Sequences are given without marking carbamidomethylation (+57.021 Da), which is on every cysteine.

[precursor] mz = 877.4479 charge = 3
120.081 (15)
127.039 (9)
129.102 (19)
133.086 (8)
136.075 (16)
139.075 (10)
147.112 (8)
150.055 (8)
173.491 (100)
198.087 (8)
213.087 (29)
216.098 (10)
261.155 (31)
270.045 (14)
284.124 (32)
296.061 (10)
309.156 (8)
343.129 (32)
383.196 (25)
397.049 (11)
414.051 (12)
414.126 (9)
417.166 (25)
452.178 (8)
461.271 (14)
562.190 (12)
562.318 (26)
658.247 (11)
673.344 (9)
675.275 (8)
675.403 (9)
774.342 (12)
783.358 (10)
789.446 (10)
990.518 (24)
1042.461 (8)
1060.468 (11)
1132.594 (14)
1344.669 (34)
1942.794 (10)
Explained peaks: 1344.669 y14; 284.124 int. PDA; 261.155 y3; 562.318 y6; 990.518 y10; 129.102 y1-H2O; 1132.594 y12; 461.271 y5; 562.190 b6; 774.342 b8; 658.247 b7-NH3; 1060.468 b11; 789.446 y8; 414.126 b5-NH3; 675.403 y7; 1042.461 b11-H2O; 147.112 y1; 675.275 b7
Ranking:
1) NGDSGMLVNTALLPDAANSNITSIGGK (99%)
Molecular formula: C109H184N32O41S; Explained intensity: 43%; Bond coverage: 13 of 26; Observed mass: 2629.322 Da; Residues the ladder does not order: N1-M6, N9-A11, P14-D15, N18-S19, S23-I24

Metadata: Protein digestion was performed with trypsin. Instrument: Orbitrap Fusion (fragmentation by HCD).